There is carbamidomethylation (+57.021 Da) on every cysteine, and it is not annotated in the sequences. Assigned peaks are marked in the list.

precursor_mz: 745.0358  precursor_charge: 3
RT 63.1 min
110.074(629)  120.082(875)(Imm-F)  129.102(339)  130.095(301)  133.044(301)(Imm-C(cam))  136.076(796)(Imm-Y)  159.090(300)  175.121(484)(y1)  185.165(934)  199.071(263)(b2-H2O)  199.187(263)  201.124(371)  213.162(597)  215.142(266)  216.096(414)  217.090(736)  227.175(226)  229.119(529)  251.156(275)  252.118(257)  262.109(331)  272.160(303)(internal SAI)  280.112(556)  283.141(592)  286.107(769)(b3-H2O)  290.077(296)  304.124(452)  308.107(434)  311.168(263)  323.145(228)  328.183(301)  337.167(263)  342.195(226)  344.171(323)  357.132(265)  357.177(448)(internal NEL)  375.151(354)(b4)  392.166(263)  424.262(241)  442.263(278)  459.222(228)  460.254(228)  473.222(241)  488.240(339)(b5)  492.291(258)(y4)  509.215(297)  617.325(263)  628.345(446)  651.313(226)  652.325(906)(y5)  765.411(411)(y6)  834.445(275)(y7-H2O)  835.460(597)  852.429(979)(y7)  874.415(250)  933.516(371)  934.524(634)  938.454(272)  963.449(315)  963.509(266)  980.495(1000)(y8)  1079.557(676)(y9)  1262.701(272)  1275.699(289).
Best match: TDSAIYFNELVQSICFLGR
How sure: very strong, 99%
PTMs: only the fixed ones
Chemical formula: C100H153N25O31S
Calculated monoisotopic mass: 2232.0885 Da
Matched intensity: 36%
Bond coverage: 9 of 18
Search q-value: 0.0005
Protein's organism: Oryctolagus cuniculus

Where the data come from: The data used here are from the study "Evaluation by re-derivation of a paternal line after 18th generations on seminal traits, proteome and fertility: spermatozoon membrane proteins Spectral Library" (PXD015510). The sample was prepared from Oryctolagus cuniculus cuniculus. The study asks whether 18 generations of selection for daily growth in a paternal rabbit line changed seminal traits, seminal plasma and sperm proteome, and fertility, comparing two groups re-derived from vitrified embryos. This dataset is the spectral library for spermatozoon membrane proteins, built from a pool of all membrane samples. Conditions of this sample: strain: paternal line R; material: spermatozoa. Digestion enzyme: trypsin. What were the spectra measured on? TripleTOF 5600.